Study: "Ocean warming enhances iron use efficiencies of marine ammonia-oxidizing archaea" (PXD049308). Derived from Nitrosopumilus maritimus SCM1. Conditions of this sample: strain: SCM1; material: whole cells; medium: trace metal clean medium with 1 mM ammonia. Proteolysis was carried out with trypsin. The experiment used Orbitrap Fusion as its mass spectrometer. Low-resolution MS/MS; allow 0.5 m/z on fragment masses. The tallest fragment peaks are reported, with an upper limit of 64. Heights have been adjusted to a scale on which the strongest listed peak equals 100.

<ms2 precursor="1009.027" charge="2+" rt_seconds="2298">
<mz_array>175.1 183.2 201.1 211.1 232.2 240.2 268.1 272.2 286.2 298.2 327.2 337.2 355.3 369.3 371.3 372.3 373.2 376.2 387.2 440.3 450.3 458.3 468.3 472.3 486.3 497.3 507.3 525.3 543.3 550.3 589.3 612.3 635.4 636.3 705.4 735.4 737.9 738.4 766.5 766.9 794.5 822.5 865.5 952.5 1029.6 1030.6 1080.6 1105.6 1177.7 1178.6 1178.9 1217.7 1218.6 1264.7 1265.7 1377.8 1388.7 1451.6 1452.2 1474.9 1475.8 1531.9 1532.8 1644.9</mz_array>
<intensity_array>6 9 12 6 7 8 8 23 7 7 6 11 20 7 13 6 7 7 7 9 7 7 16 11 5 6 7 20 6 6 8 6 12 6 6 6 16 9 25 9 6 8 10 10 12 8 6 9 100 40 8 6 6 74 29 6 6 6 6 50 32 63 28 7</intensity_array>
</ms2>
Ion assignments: 175.1 [y1 +R], 272.2 [y2 +P], 371.3 [y3 +V], 472.3 [y4 +T], 635.4 [y5 +Y], 766.5 [y6 +M], 865.5 [y7 +V], 952.5 [y8 +S], 1080.6 [y9 +Q], 1177.7 [y10 +P], 589.3 [y10++], 1264.7 [y11 +S], 1377.8 [y12 +I], 1474.9 [y13 +P], 737.9 [y13++], 1531.9 [y14 +G], 1644.9 [y15 +L], 286.2 [b3 +EVG], 373.2 [b4 +S], 486.3 [b5 +L], 543.3 [b6 +G], 211.1 [b2-H2O], 268.1 [b3-H2O], 355.3 [b4-H2O], 468.3 [b5-H2O], 525.3 [b6-H2O], 735.4 [b8-H2O], 822.5 [b9-H2O], 201.1 [a2], 458.3 [a5], 612.3 [a7], 636.3 [y5 13C], 1178.6 [y10 13C], 1265.7 [y11 13C], 1475.8 [y13 13C], 1532.8 [y14 13C]
Possible identities:
* EVGSLGPISPQSVMYTVPR (prob. 0.99)
Modifications: none
Explained intensity: 77%
Bonds covered: 16 of 18
Protein match: Large ribosomal subunit protein uL3 (rpl3, A9A5J4)
Location: 230-248
Protein's organism: Nitrosopumilus maritimus
Stretches of unproven order: E1-G3